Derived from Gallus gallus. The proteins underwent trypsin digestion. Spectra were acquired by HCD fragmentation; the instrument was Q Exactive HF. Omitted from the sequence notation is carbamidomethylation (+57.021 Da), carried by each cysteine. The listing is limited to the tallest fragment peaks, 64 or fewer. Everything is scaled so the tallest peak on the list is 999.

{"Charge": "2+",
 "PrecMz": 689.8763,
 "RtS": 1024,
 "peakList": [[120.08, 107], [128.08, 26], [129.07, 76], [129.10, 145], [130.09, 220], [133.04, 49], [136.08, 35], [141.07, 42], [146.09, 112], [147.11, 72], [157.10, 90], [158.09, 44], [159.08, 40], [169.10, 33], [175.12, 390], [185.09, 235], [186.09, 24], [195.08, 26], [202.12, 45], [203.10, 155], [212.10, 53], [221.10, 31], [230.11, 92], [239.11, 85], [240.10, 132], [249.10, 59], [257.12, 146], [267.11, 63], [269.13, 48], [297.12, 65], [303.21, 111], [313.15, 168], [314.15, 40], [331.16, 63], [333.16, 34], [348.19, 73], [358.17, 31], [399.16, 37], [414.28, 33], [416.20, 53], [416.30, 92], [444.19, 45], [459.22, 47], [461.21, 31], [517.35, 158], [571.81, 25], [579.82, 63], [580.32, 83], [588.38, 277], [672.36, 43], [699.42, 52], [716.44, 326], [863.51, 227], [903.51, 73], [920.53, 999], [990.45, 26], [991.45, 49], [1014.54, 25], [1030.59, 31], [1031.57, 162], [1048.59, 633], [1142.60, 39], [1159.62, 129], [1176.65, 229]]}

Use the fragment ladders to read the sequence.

The neutral mass is 1377.738 Da for the 2+ precursor at m/z 689.8763.

y series (read from the C-terminus; start 19.018, water plus a proton):
y2 303.21: +284.19 = possibly K + R
y3 416.30: +113.09 = L/I
y4 517.35: +101.05 = T
y5 588.38: +71.03 = A
y6 716.44: +128.06 = Q
y7 863.51: +147.07 = F
y8 920.53: +57.02 = G
y9 1048.59: +128.06 = Q
y10 1176.65: +128.06 = Q
From the final y ion to the whole peptide (MH+): 202.10 = possibly A + M, or T + T

b fragments, read from the N-terminus, starting with one proton (1.007):
b2 203.10: +202.09 = possibly A + M, or T + T
b3 331.16: +128.06 = Q
b4 459.22: +128.06 = Q

Combined: [gap 202.09]QQGFQATL[gap 284.19]. These steps give only the mass of each gap. Read L as L or I.

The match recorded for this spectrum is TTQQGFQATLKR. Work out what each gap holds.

TT accounts for the 202.09 gap (calc. 202.095).
KR accounts for the 284.19 gap (calc. 284.196).
Its calculated mass is 1377.736 Da, and the precursor gives 1377.738.

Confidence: confident, 99%
Annotated peaks: 120.08 = Imm-F; 158.09 = y1-NH3; 185.09 = b2-H2O; 186.09 = int(QG); 202.12 = int(TQ-CO); 203.10 = b2; 212.10 = int(TQ-H2O); 230.11 = int(TQ); 257.12 = int(QQ); 303.21 = y2; 313.15 = b3-H2O; 314.15 = int(QQG); 331.16 = b3; 333.16 = int(QGF); 358.17 = int(TQQ); 416.30 = y3; 459.22 = b4; 517.35 = y4; 579.82 = y10-H2O++; 580.32 = y10-NH3++; 588.38 = y5; 699.42 = y6-NH3; 716.44 = y6; 863.51 = y7; 903.51 = y8-NH3; 920.53 = y8; 1031.57 = y9-NH3; 1048.59 = y9; 1159.62 = y10-NH3; 1176.65 = y10